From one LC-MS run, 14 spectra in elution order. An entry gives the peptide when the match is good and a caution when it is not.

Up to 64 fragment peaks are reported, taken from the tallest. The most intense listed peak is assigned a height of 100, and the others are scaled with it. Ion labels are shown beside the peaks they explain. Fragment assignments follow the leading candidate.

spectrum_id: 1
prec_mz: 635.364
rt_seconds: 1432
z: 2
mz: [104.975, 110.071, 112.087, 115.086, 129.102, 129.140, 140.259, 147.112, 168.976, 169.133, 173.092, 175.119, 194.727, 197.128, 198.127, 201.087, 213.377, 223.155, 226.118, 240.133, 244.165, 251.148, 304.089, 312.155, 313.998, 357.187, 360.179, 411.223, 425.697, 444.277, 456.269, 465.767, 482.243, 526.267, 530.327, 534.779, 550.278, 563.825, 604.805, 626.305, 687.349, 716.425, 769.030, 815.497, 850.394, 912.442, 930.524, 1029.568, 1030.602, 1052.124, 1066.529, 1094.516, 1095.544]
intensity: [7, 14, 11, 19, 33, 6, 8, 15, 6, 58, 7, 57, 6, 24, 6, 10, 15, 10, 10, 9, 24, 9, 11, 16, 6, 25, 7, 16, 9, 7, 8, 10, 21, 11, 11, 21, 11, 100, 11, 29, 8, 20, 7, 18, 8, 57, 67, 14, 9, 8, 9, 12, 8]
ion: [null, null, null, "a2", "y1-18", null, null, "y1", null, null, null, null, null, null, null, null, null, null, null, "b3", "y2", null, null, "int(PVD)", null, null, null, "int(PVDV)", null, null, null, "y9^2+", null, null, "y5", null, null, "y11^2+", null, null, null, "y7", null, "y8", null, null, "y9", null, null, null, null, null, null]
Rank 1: AAPVDVSVASKPK at M+1 (99%)
Modified residues: none; Monoisotopic mass: 1267.7136 Da; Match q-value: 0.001; Precursor neutral mass: 1268.713 Da (M+1 peak)

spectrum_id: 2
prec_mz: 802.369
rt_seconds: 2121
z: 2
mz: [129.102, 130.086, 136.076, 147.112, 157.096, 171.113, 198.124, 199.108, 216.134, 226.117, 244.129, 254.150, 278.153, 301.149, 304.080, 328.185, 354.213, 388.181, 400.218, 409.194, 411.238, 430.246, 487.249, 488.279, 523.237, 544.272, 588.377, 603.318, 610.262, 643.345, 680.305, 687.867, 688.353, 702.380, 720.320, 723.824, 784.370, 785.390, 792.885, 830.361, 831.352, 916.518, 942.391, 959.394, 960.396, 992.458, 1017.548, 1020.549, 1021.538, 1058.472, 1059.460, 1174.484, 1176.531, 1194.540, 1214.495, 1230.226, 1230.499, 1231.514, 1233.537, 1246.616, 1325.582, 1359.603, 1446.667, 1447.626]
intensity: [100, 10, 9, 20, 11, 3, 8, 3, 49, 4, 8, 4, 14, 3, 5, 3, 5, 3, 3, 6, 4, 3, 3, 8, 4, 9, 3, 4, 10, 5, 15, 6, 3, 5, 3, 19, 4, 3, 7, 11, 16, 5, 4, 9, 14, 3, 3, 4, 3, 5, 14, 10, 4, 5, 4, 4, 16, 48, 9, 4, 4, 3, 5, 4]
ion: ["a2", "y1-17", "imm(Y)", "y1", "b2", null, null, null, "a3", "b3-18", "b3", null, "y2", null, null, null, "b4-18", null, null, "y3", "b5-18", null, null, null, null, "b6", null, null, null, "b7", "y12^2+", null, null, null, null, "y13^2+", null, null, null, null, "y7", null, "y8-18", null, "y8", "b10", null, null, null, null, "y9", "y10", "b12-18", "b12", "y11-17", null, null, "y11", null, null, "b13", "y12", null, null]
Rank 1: GVSKGDVEGYSN[Deamidated]MMK at M+1 (65%); or GVSKGDVEGYSNMMK at M+2 (25%)
Precursor neutral mass: 1602.723 Da (M+1 peak)

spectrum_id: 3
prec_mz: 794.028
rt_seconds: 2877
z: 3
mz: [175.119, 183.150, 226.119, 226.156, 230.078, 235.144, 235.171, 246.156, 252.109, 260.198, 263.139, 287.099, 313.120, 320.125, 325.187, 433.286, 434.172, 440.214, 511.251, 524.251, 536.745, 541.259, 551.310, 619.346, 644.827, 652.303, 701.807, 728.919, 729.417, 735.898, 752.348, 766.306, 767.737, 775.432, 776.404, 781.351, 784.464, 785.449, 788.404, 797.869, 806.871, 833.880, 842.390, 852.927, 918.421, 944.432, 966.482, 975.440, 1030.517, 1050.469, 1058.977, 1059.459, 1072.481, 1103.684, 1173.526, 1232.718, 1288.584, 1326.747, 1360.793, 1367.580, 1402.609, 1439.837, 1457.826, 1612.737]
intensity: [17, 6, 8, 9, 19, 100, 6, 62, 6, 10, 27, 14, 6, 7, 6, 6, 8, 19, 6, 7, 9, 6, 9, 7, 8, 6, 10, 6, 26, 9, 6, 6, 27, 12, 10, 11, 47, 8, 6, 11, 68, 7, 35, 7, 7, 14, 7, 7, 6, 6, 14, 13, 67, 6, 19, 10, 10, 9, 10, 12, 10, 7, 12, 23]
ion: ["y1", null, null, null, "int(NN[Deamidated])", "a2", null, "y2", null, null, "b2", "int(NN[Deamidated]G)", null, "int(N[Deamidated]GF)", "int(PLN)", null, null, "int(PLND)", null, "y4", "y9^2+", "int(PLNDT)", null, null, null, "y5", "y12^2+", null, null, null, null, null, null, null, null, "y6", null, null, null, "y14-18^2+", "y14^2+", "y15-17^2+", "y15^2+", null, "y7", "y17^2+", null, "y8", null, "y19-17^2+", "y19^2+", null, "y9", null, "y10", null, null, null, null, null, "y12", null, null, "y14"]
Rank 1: YVNN[Deamidated]GFAPLNDTPGHEQYDAR at M+1 (75%); or YVN[Deamidated]NGFAPLNDTPGHEQYDAR at M+1 (10%)
Precursor neutral mass: 2379.062 Da (M+1 peak)

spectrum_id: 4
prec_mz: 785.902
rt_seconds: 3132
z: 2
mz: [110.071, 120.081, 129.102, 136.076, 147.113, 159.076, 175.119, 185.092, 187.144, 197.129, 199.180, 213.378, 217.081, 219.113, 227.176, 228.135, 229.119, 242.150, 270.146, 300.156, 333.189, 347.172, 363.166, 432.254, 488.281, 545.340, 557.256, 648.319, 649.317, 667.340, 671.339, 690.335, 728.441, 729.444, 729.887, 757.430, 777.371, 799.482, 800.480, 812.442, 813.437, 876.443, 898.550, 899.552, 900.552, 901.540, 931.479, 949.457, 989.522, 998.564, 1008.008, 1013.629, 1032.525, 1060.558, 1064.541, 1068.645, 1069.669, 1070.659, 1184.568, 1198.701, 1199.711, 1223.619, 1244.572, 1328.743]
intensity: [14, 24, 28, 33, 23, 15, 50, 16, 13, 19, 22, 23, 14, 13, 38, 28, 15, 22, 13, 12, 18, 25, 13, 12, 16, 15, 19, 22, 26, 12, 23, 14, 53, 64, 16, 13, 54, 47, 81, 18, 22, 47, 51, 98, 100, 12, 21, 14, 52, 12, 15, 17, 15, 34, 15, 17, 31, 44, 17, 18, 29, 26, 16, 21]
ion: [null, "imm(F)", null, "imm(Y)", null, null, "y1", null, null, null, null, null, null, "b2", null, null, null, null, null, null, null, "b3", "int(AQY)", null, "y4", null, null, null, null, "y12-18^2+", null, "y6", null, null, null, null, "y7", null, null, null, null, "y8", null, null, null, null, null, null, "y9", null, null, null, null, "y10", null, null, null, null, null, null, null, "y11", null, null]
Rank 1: FAQYALVSSDEAIR at M+1 (99%)
Modified residues: none; Monoisotopic mass: 1568.7835 Da; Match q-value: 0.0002; Precursor neutral mass: 1569.789 Da (M+1 peak)

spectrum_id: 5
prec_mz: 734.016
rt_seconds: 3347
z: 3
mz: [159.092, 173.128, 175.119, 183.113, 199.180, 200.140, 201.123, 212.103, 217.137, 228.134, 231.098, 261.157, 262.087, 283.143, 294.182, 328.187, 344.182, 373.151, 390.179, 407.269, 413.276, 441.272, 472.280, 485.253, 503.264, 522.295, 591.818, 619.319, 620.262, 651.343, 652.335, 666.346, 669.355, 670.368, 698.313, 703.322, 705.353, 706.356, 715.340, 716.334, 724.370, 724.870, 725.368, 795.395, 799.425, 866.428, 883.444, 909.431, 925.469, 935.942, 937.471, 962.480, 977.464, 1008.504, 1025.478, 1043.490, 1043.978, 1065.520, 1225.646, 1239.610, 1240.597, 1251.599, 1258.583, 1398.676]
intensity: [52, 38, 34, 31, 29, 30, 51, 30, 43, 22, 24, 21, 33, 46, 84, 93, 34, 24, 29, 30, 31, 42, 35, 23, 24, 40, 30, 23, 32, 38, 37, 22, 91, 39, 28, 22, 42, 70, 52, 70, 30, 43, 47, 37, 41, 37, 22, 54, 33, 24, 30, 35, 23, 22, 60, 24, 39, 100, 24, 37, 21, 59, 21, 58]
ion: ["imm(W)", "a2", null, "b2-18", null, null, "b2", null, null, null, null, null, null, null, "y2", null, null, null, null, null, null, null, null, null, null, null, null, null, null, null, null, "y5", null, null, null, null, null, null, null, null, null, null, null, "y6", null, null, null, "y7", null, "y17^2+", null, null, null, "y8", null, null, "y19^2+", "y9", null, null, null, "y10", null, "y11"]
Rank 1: ISEGGN[Deamidated]SGVFWGVNEDEKFK (55%); or ISEGGNSGVFWGVNEDEKFK at M+1 (35%)
Precursor neutral mass: 2199.026 Da

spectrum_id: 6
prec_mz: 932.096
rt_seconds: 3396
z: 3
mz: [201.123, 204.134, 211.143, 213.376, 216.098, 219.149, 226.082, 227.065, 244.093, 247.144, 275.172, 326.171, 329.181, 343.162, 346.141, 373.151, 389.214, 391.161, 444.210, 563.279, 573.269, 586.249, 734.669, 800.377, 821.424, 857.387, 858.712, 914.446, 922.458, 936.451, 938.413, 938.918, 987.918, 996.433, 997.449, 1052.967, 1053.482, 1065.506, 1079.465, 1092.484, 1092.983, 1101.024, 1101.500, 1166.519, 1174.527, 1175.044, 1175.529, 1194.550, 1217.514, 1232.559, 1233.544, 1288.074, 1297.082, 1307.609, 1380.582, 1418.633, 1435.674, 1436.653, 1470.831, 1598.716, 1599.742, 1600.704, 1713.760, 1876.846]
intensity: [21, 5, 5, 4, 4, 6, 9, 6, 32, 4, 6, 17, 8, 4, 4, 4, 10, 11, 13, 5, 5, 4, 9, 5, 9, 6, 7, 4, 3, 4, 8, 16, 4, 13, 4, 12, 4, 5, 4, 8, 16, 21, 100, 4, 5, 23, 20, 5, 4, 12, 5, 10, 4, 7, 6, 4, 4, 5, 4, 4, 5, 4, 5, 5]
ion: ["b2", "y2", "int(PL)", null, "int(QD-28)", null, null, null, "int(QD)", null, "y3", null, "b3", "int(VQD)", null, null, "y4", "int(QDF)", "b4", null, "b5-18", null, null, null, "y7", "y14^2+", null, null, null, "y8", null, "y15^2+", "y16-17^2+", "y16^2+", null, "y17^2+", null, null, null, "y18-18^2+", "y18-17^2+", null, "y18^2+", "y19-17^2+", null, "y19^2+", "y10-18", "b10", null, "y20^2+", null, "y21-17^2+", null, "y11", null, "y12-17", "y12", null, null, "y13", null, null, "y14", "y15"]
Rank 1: TVQDFPLDYN[Deamidated]YQNEQDRFENAGK at M+2 (60%); or TVQDFPLDYNYQNEQ[Deamidated]DRFENAGK at M+2 (25%)
Precursor neutral mass: 2793.266 Da (M+2 peak)

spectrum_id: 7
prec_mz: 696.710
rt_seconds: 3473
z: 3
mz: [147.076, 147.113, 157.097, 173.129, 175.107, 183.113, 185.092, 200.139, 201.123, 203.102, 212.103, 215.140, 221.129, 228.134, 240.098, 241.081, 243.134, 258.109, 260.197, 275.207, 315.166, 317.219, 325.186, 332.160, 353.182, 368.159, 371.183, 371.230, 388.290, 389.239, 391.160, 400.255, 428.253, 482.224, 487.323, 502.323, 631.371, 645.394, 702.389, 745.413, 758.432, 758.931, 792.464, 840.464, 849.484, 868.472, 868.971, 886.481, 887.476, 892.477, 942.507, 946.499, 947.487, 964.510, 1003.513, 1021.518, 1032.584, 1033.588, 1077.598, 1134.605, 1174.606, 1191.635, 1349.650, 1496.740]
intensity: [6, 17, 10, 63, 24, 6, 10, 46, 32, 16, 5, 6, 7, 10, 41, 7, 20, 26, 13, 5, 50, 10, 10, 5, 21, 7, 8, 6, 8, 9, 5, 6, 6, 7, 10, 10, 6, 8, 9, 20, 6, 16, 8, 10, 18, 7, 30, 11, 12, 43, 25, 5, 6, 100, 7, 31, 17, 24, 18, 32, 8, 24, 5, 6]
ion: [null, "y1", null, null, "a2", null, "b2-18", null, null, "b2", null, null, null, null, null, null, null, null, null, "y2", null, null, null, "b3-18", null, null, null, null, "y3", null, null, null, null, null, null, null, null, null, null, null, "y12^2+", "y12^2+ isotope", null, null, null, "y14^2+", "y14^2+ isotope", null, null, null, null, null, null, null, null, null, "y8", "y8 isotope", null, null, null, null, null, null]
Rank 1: TTFGYLEQIPFREDLKK at M+3 (60%); or TTFGYLEQ[Deamidated]IPFREDLKK at M+2 (30%)
Precursor neutral mass: 2087.108 Da (M+3 peak)

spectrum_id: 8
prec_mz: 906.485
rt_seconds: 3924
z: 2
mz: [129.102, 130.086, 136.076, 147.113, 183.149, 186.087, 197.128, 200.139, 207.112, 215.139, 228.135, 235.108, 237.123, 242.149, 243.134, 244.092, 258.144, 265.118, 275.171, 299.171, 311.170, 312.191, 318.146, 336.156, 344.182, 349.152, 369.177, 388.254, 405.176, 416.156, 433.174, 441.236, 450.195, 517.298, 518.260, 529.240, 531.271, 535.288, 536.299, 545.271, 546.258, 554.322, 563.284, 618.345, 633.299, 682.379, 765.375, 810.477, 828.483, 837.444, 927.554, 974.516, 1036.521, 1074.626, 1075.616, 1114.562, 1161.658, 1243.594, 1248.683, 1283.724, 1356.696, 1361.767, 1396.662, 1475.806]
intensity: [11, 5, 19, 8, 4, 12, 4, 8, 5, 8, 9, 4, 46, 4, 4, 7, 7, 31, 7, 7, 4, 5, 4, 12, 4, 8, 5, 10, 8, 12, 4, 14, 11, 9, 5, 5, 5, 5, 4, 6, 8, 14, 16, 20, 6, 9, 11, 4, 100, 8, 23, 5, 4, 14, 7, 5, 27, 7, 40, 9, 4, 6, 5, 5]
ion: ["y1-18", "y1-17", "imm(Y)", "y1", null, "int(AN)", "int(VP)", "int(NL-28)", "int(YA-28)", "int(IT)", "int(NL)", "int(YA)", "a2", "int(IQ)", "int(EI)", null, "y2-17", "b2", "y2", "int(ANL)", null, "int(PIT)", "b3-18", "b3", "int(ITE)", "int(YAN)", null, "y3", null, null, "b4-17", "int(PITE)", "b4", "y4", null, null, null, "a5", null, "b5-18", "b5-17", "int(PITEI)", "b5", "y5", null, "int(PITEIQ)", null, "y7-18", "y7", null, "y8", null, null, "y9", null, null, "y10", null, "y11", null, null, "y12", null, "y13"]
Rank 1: TYANLSSFVPITEIQK at M+1 (99%)
Modified residues: none; Monoisotopic mass: 1809.9513 Da; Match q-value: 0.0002; Precursor neutral mass: 1810.955 Da (M+1 peak)

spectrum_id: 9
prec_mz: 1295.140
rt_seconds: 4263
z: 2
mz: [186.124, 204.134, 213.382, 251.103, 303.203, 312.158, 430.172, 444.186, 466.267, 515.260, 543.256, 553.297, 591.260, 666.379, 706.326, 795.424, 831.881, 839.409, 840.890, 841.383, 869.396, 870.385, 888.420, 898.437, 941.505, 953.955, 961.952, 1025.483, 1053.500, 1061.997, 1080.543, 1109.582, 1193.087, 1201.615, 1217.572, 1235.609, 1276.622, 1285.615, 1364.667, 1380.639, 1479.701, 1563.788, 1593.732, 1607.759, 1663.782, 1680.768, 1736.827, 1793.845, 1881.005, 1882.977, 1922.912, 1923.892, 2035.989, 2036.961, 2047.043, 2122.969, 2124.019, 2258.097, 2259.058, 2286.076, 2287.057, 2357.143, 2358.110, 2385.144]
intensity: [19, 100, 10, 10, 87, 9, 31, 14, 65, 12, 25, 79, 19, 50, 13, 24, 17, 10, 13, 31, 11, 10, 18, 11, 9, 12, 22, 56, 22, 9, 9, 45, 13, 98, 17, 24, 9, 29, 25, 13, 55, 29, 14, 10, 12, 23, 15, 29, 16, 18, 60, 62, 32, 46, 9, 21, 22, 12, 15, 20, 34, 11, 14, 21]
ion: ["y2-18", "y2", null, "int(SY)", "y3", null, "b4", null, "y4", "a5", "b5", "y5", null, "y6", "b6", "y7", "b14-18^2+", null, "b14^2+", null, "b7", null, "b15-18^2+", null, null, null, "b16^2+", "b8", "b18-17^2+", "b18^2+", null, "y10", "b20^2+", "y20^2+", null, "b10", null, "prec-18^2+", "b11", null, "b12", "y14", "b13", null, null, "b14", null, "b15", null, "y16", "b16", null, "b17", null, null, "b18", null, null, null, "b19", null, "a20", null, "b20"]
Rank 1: ADWGLYYRPIEDNSLELSYVGK at M+1 (70%); or ADWGLYYRPIEDNSLEISYVGK at M+1 (30%)
Precursor neutral mass: 2588.265 Da (M+1 peak)

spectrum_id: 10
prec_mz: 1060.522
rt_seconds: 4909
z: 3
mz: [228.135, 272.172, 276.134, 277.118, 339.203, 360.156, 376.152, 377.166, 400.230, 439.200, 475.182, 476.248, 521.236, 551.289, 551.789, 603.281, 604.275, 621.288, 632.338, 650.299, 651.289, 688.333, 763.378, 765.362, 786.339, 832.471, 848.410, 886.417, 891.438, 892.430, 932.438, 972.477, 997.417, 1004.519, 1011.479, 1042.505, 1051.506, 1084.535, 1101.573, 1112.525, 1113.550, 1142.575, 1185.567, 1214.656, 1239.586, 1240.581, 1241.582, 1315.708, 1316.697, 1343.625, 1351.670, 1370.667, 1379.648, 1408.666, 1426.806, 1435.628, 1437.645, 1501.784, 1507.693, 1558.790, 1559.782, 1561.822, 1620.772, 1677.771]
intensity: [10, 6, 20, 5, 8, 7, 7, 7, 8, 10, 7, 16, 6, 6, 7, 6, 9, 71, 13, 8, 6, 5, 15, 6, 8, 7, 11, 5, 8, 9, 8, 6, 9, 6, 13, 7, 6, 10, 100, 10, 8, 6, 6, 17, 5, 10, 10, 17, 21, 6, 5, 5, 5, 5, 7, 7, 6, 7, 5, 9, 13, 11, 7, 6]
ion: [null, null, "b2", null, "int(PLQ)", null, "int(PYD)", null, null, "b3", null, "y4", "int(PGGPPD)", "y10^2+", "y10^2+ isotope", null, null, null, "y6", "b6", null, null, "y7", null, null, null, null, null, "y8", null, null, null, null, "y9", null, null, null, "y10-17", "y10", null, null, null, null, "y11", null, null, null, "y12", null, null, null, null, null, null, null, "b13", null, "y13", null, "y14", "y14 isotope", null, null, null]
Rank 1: FQYPGGPPDTPYDLAGWTLPLQMGVSVDR at M+2 (99%)
Modified residues: none; Monoisotopic mass: 3176.5277 Da; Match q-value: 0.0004; Precursor neutral mass: 3178.544 Da (M+2 peak)

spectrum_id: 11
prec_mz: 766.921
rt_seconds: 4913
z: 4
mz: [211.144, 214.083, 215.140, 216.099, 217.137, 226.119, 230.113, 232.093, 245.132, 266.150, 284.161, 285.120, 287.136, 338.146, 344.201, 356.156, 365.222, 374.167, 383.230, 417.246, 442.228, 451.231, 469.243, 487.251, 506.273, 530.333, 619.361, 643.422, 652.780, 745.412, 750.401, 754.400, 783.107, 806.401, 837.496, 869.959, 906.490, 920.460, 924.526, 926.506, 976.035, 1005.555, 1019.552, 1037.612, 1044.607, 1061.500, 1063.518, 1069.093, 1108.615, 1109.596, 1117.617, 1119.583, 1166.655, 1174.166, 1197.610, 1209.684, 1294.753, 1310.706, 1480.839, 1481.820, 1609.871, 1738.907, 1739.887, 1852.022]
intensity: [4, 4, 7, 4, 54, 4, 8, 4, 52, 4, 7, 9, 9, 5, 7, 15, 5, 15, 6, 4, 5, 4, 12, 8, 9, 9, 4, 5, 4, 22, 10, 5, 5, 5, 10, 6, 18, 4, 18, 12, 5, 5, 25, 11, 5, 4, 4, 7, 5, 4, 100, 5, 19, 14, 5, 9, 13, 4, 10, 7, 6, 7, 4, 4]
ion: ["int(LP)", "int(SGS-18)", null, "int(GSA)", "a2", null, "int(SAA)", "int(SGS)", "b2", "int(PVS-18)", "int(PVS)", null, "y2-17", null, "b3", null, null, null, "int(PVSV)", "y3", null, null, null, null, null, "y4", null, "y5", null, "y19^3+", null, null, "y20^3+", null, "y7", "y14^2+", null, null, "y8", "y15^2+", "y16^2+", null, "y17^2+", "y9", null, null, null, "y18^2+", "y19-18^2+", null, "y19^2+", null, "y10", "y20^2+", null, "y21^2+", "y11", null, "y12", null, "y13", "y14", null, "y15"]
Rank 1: LMVSGSAALPVSVLEEWKEISGHILLER at M+1 (99%)
Modified residues: none; Monoisotopic mass: 3062.6474 Da; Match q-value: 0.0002; Precursor neutral mass: 3063.655 Da (M+1 peak)

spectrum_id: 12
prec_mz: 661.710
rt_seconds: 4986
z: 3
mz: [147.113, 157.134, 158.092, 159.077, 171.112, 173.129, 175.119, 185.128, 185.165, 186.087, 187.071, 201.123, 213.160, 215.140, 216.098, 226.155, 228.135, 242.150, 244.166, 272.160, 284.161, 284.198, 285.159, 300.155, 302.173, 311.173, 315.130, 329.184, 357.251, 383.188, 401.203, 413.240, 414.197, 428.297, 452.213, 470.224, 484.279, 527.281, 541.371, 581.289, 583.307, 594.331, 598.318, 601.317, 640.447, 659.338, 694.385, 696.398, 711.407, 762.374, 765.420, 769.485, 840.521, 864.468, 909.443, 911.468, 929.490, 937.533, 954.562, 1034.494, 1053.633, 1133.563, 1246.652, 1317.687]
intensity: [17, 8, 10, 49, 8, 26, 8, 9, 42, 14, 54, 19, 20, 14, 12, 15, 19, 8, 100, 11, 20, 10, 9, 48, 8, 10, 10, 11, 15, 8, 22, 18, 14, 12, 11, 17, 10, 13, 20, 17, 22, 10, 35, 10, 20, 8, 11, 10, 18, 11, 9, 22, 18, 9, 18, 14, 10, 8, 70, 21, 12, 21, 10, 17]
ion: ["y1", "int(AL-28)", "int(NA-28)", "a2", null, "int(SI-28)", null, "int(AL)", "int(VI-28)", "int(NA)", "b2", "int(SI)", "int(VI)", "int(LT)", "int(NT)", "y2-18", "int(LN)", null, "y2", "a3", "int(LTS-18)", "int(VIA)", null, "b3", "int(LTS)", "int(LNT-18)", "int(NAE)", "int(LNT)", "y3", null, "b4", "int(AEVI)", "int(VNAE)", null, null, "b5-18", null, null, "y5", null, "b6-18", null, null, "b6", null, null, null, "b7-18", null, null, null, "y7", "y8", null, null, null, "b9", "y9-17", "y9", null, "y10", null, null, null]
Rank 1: DALTSILNTVNAEVIAIPK at M+1 (99%)
Modified residues: none; Monoisotopic mass: 1981.1096 Da; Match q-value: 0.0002; Precursor neutral mass: 1982.108 Da (M+1 peak)

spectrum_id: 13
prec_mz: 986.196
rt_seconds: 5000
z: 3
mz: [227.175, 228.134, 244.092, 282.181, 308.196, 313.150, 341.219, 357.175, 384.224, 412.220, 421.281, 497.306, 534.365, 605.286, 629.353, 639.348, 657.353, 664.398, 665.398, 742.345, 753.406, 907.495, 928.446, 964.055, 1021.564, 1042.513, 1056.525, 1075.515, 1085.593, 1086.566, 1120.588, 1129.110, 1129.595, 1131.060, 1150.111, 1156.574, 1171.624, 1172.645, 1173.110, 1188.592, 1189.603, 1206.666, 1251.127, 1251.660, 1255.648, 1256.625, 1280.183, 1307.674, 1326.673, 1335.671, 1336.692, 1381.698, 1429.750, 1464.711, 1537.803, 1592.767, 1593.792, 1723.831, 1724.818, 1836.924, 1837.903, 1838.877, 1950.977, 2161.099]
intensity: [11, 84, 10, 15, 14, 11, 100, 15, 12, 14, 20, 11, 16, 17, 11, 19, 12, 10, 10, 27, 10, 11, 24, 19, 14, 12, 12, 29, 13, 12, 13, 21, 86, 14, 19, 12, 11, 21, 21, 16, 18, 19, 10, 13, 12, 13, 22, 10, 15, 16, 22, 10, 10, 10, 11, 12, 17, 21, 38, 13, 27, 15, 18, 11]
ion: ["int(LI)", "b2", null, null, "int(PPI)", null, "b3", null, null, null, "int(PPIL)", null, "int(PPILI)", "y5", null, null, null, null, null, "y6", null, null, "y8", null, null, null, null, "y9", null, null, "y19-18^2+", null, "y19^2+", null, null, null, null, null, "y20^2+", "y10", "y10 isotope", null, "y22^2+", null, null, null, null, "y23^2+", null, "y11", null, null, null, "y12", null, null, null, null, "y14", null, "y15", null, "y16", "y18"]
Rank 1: NLILGVSPPILIMEQ[Deamidated]FIFSVHNQSEK at M+2 (90%)
Modified residues: deamidation on Q15; Monoisotopic mass: 2953.5623 Da; Precursor neutral mass: 2955.566 Da (M+2 peak)

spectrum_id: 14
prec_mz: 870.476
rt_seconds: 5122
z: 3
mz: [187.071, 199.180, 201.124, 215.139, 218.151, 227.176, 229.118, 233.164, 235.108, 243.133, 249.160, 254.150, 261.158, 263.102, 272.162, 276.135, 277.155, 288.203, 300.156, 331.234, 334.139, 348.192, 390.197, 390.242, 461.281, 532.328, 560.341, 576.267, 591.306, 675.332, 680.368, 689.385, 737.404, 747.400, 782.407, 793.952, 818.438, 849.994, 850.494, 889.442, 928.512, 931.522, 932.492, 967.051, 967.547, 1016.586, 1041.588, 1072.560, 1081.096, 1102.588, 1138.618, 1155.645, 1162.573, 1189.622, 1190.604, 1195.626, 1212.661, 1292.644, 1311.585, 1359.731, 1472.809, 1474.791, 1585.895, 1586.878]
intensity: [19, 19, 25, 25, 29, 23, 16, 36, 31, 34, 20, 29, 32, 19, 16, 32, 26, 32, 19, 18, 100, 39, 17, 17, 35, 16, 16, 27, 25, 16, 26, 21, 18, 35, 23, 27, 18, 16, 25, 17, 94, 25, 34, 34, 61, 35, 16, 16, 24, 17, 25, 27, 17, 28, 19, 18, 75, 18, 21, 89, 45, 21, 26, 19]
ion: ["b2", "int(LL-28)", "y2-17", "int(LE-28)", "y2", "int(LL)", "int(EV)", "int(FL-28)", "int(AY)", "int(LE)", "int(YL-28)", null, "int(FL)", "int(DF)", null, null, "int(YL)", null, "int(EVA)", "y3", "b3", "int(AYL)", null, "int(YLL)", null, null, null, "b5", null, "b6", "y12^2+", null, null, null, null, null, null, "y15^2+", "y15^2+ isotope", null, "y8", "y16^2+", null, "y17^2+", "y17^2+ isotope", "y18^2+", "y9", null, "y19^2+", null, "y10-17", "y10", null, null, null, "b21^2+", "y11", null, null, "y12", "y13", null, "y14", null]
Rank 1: ADFLEVAYLLIFGNLPNKEELAK at M+2 (99%)
Modified residues: none; Monoisotopic mass: 2606.3996 Da; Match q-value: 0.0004; Precursor neutral mass: 2608.406 Da (M+2 peak)

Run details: The sample derives from Maribacter sp. MAR_2009_72. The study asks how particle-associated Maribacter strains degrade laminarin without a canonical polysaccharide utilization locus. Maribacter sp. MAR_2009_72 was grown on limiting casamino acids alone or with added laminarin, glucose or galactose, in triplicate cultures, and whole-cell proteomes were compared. Sample details: strain: MAR_2009_72 (DSM 29384); material: cells; medium: HaHa_100V with 0.3 g/L casamino acids; treatment: galactose; dose: 2 g/L; time: harvest at OD600 0.25. Proteolysis was carried out with trypsin. Recorded with HCD fragmentation (instrument: Q Exactive HF).